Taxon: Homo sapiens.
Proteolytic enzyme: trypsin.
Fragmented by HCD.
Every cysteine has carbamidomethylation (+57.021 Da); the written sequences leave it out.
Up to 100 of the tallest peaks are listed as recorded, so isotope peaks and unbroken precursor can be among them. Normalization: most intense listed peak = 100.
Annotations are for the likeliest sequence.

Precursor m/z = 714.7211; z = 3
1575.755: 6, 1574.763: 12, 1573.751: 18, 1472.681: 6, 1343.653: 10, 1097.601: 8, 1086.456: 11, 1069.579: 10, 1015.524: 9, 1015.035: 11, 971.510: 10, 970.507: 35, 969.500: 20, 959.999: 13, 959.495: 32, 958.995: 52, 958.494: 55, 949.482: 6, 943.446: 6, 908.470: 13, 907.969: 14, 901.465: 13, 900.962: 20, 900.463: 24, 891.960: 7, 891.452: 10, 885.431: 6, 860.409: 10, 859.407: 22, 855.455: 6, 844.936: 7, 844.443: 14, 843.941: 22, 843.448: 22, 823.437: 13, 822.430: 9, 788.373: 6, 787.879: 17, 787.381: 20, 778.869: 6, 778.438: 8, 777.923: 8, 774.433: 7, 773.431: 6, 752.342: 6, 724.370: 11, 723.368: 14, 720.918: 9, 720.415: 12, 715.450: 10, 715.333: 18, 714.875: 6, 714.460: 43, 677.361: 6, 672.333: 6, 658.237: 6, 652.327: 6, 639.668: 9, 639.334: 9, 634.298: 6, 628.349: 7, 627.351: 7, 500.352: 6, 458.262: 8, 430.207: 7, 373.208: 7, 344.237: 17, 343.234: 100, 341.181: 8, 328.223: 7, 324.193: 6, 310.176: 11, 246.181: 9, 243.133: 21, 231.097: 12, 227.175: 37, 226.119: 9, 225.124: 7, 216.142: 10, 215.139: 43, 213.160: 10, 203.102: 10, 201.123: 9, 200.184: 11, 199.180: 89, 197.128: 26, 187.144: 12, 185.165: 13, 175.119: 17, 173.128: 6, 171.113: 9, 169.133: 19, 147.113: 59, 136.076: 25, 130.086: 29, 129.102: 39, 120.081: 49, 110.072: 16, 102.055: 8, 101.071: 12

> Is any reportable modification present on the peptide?
No, none to report.

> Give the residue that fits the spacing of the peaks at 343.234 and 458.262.
Here the gap is 115.028, a match for aspartate (D) with its residue mass of 115.027.

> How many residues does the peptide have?
Residue count: 18.

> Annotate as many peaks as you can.
102.055	imm(E)
129.102	y1-H2O
130.086	y1-NH3
147.113	y1
199.180	a2
200.184	a2 iso1
227.175	b2
246.181	y2
328.223	b3
343.234	y3
344.237	y3 iso1
458.262	y4
639.334	y16³⁺
639.668	y16³⁺ iso1
720.415	y12²⁺
720.918	y12²⁺ iso1
777.923	y13²⁺
843.448	y14²⁺
891.452	b15-H2O²⁺
891.960	b15-H2O²⁺ iso1
900.463	b15²⁺
900.962	b15²⁺ iso1
901.465	b15²⁺ iso2
907.969	y15²⁺
908.470	y15²⁺ iso1
949.482	y16-H2O²⁺
958.494	y16²⁺
958.995	y16²⁺ iso1
959.495	y16²⁺ iso2
959.999	y16²⁺ iso3
1015.035	y17²⁺

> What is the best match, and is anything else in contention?
LLTEMDNKLDRLELDPVK
Est. probability: 99%